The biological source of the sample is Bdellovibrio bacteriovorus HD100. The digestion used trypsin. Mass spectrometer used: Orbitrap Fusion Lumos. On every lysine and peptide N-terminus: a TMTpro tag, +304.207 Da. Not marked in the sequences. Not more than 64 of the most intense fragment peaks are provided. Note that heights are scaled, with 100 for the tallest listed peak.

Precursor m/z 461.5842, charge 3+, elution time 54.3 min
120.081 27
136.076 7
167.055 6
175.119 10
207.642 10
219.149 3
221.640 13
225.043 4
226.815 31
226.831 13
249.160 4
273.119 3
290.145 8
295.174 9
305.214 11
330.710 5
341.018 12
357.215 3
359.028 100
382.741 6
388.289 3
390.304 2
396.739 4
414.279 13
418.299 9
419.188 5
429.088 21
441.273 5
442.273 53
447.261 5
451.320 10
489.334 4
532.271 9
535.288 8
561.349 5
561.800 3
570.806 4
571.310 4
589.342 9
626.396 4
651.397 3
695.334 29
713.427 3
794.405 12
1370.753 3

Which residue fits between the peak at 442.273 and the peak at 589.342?
Gap: 147.069 | Match: phenylalanine (F) | Residue mass: 147.068

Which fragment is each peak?
175.119 (y1 +R) | 290.145 (y2 +D) | 419.188 (y3 +E) | 532.271 (y4 +L) | 695.334 (y5 +Y) | 794.405 (y6 +V) | 442.273 (b1 +H) | 221.640 (b1++) | 589.342 (b2 +F) | 295.174 (b2++) | 273.119 (y2-NH3) | 414.279 (a1) | 561.349 (a2) | 120.081 (imm F) | 136.076 (imm Y) | 305.214 (cleaved tag)

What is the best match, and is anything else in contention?
#1 HFVYLEDR	very strong, 99%

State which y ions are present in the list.
y1, y2, y3, y4, y5 and y6.

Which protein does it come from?
Glutamine--fructose-6-phosphate aminotransferase [isomerizing] (glmS, Q6MHW0), residues 202 to 209.